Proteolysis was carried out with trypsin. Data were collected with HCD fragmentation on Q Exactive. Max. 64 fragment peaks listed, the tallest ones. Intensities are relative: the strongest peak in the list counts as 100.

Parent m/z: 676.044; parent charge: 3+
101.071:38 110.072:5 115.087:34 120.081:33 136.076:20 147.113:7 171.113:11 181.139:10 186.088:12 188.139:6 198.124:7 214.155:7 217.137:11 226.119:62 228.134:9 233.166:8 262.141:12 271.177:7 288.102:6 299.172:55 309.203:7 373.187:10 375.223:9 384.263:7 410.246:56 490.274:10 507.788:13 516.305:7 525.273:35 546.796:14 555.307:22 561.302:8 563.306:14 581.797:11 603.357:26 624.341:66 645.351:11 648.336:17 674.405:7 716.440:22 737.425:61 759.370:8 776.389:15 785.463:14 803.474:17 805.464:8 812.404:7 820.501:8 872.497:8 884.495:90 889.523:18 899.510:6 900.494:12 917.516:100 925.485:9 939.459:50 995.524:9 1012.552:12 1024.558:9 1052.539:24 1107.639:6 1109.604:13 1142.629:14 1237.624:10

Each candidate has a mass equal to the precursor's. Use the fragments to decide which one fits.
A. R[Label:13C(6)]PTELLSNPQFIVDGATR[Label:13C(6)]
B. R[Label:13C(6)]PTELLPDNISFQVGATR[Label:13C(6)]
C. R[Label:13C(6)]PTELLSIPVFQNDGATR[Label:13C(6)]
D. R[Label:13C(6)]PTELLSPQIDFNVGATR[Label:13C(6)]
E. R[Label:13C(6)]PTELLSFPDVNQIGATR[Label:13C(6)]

Pick A, R[Label:13C(6)]PTELLSNPQFIVDGATR[Label:13C(6)].

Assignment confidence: near certain, 99%
Assignments:
Imm-Q: 101.071
Imm-F: 120.081
y1+: 181.139
int. PQ-CO: 198.124
int. PQ: 226.119
int. PQF: 373.187
y4+: 410.246
b4+: 490.274
b9++: 507.788
y5+: 525.273
y10-NH3++: 546.796
y10++: 555.307
b10-NH3++: 563.306
b5+: 603.357
y6+: 624.341
b11++: 645.351
b6+: 716.440
y7+: 737.425
b7-H2O+: 785.463
b7+: 803.474
y8+: 884.495
a8+: 889.523
b8-H2O+: 899.510
b8-NH3+: 900.494
b8+: 917.516
y9-NH3+: 995.524
y9+: 1012.552
y10+: 1109.604
b10+: 1142.629